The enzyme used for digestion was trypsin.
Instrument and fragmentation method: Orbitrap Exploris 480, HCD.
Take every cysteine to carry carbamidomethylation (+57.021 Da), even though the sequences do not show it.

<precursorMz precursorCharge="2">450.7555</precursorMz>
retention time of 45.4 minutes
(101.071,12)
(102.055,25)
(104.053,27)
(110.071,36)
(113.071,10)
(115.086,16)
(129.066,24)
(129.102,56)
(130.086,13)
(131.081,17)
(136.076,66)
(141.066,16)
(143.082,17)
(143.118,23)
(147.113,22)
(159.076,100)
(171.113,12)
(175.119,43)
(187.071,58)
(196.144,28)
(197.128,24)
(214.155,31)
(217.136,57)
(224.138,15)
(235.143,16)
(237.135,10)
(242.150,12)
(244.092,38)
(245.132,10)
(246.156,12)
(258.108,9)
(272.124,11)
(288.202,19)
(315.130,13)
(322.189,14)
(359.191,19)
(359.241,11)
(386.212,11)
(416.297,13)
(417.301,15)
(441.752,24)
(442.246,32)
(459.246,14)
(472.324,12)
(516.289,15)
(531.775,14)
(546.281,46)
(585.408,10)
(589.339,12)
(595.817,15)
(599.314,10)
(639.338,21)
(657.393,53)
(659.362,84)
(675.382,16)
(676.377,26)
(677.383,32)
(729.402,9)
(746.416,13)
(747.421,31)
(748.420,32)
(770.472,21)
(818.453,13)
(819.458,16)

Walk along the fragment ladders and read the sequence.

The precursor ion at m/z 450.7555 carries charge 2+, so its neutral mass is 899.496 Da.

From a start of water plus a proton (19.018), the y ions read from the C-terminal end:
y1 175.119: +156.101 = R
y2 322.189: +147.070 = F
y3 459.246: +137.057 = H
y4 546.281: +87.035 = S
y5 659.362: +113.081 = L/I
Between the last y ion and the whole peptide (MH+): 241.14 = maybe L/I + Q; order not shown

These steps get as far as [gap 241.14]LSHFR, leaving the gaps open. Any L could be I.

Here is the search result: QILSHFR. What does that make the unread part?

241.14: QI, 241.143 by calculation
Calculated mass 899.498 Da; observed 899.496 Da.

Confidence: 0.95
Interpreted peaks: y1 at 175.119, y2 at 322.189, y3 at 459.246, y4 at 546.281, y5 at 659.362, b2 at 242.150, b2-H2O at 224.138, a1 at 101.071, a2 at 214.155, precursor-H2O 2+ at 441.752, precursor-NH3 2+ at 442.246, Imm-H at 110.071